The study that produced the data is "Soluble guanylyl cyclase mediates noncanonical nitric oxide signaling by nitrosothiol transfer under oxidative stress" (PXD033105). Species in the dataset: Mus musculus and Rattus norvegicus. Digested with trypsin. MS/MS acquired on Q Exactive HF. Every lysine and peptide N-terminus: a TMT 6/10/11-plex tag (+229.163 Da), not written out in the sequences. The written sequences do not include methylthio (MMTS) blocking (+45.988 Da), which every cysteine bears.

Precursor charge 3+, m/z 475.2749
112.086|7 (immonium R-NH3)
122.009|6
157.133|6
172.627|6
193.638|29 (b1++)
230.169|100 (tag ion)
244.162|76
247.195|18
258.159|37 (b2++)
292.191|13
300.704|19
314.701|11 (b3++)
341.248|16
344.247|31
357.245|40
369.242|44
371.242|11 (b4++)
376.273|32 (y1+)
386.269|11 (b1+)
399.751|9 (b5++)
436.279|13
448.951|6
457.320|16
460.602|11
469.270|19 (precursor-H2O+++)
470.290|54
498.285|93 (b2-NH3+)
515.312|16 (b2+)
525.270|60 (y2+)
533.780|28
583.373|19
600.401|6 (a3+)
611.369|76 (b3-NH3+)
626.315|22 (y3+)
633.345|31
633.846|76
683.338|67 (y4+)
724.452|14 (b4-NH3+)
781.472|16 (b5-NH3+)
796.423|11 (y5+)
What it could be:
  REILGTCK [0.99]
Mods: only the fixed ones; Molecular formula: C55[13C]8H112N14[15N]2O16S2; Share of listed intensity explained: 55%; Neutral mass: 1422.803 Da; Order taken from the database: none